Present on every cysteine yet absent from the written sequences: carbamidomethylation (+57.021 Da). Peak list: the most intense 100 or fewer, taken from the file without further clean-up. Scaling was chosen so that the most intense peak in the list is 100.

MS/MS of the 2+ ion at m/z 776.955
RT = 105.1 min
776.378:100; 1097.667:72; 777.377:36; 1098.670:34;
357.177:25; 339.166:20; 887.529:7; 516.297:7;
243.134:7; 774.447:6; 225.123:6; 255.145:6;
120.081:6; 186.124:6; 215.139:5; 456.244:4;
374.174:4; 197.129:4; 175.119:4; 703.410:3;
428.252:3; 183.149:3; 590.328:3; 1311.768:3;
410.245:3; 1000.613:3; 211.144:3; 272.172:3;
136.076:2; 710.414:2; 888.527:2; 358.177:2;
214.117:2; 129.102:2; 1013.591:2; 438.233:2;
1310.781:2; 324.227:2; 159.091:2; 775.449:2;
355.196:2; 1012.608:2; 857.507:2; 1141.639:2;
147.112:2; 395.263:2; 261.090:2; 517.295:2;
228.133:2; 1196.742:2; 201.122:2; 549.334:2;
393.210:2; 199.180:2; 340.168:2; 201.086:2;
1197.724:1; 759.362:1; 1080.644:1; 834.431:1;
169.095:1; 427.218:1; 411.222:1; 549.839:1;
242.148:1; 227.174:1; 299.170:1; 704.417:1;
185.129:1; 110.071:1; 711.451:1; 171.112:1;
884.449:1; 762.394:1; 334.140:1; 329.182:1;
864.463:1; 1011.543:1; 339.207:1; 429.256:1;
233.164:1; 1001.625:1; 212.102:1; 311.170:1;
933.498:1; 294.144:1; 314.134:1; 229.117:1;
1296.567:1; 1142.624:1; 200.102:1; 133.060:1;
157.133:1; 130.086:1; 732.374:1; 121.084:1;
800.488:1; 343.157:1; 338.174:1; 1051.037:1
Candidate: ELNVPIIALSQLSR (prob. 0.99)
Intensity explained: 54% | Cleavages seen: 9 of 13 | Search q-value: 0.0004 | Measured neutral mass: 1551.895 Da | Residues whose order the peaks leave open: E1-L2, S10-S13
Peak annotations:
- 157.133: internal-IA-CO
- 175.119: y1
- 183.149: internal-PI-CO
- 185.129: internal-IA
- 186.124: internal-NV-CO
- 197.129: internal-VP
- 199.180: internal-II-CO
- 201.122: internal-LS
- 211.144: internal-PI
- 214.117: internal-NV
- 215.139: a2
- 225.123: b2-H2O
- 227.174: internal-II
- 228.133: internal-LN
- 242.148: internal-QL
- 243.134: b2
- 311.170: internal-NVP
- 324.227: internal-PII
- 329.182: a3
- 339.166: b3-H2O
- 340.168: b3-H2O isotope
- 357.177: b3
- 358.177: b3 isotope
- 395.263: internal-PIIA
- 428.252: a4
- 429.256: a4 isotope
- 438.233: b4-H2O
- 456.244: b4
- 549.334: y10 2+
- 549.839: y10 2+ isotope
- 590.328: y5
- 703.410: y6
- 704.417: y6 isotope
- 774.447: y7
- 775.449: y7 isotope
- 887.529: y8
- 888.527: y8 isotope
- 1000.613: y9
- 1080.644: y10-NH3
- 1097.667: y10
- 1098.670: y10 isotope
- 1196.742: y11
- 1310.781: y12

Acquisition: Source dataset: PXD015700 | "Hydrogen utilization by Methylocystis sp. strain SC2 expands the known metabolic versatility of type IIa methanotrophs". The sample was sourced from Methylocystis hydrogenophila. Recorded for this sample: strain: SC2; material: cells. The proteins had been digested by trypsin. Instrument of acquisition: Q Exactive.